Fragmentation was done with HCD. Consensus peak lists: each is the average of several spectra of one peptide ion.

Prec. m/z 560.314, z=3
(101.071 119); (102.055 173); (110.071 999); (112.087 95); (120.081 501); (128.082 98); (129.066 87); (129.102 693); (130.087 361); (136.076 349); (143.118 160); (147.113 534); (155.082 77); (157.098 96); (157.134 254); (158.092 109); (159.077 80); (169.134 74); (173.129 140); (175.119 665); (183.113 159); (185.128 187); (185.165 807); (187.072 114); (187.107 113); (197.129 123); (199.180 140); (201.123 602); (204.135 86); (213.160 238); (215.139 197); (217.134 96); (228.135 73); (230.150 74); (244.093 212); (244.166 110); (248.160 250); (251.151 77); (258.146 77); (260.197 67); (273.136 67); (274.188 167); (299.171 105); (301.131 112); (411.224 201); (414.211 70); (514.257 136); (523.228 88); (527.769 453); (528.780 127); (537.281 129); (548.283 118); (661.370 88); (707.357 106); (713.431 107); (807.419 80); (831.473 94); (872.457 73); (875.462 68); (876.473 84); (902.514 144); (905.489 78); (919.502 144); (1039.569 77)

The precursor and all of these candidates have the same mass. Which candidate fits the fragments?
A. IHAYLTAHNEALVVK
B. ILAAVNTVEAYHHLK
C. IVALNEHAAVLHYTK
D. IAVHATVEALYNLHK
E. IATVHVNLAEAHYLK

IVALNEHAAVLHYTK, candidate C. Matched b and y ions by option: 3 for A, 2 for B, 10 for C, 3 for D and 4 for E.

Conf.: 99%
Peak assignments: 147.113 [y1] | 248.160 [y2] | 411.224 [y3] | 548.283 [y4] | 661.370 [y5] | 831.473 [y7] | 902.514 [y8] | 1039.569 [y9] | 213.160 [b2] | 919.502 [b9] | 129.102 [y1-H2O] | 130.087 [y1-NH3] | 230.150 [y2-H2O] | 185.165 [a2] | 299.171 [internal-ALN] | 414.211 [internal-LHY] | 102.055 [immonium E] | 110.071 [immonium H] | 136.076 [immonium Y]